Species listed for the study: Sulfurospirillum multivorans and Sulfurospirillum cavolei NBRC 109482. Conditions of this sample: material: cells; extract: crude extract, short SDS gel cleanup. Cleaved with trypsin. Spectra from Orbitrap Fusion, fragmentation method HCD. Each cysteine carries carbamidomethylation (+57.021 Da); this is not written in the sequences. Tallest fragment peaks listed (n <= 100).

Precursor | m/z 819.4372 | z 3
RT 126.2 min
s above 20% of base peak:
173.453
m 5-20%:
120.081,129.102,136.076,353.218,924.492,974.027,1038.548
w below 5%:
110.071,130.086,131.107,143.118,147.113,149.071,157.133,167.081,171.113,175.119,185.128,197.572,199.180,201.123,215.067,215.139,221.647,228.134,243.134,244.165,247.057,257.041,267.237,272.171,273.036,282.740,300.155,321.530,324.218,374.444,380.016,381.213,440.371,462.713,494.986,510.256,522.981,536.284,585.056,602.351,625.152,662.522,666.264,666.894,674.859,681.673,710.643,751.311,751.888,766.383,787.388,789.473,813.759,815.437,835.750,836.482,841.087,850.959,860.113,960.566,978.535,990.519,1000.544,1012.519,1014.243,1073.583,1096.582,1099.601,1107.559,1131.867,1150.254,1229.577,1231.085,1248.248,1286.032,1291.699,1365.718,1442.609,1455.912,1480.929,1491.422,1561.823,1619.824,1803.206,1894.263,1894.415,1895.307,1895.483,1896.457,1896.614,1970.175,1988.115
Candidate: [Gln->pyro-Glu]-QVGLEVFVVHHEVAQAQGEIGVK (good)
Mods: cyclisation to pyroglutamate on the N-terminus | Cleavages seen: 10 of 22 | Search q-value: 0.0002 | Precursor neutral mass: 2455.290 Da | Residues the ladder does not order: Q1-L4, H11-E12, A14-Q17, G18-V22
Ion assignments:
- y1, 147.113
- y6, 602.351
- y10, 1000.544
- y11, 1099.601
- y13, 1365.718
- y14^2, 751.888
- y16^2, 850.959
- y17^2, 924.492
- y18^2, 974.027
- y19^2, 1038.548
- b4, 381.213
- b5, 510.256
- y1-H2O, 129.102
- y1-NH3, 130.086
- b10-H2O, 1073.583
- a4, 353.218
- p-NH3^3, 813.759
- imm(H), 110.071
- imm(F), 120.081